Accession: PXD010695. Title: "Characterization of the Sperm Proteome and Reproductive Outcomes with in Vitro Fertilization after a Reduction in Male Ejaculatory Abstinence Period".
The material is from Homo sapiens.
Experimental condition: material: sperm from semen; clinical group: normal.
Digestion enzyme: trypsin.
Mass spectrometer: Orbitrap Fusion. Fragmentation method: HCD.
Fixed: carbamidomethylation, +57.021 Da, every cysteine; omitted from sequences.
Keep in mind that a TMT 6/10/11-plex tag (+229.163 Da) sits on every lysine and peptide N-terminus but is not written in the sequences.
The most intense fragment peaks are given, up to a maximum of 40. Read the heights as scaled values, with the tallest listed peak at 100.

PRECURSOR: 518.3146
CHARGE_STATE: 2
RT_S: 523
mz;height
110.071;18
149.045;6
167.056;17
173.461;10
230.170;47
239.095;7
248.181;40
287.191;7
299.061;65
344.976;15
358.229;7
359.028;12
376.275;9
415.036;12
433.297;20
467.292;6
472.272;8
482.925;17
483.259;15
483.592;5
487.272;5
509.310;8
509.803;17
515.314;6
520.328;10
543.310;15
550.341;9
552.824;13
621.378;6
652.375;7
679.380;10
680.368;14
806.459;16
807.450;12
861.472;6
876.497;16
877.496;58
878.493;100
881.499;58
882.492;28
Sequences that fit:
* SGAGTGK [good]
PTMs: only the fixed ones
Elemental formula: C38[13C]8H80N10[15N]2O14
Theoretical neutral mass: 1034.6126 Da
Explained intensity: 13%
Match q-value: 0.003
From protein: Mastermind-like protein 3 (MAML3, Q96JK9)
Protein positions: 125-131
Neutral mass: 1034.615 Da
Residues whose order the peaks leave open: S1-T5
Interpreted peaks: 376.275 is y1, 433.297 is y2, 509.310 is parent-H2O^2+, 509.803 is parent-NH3^2+, 230.170 is whole tag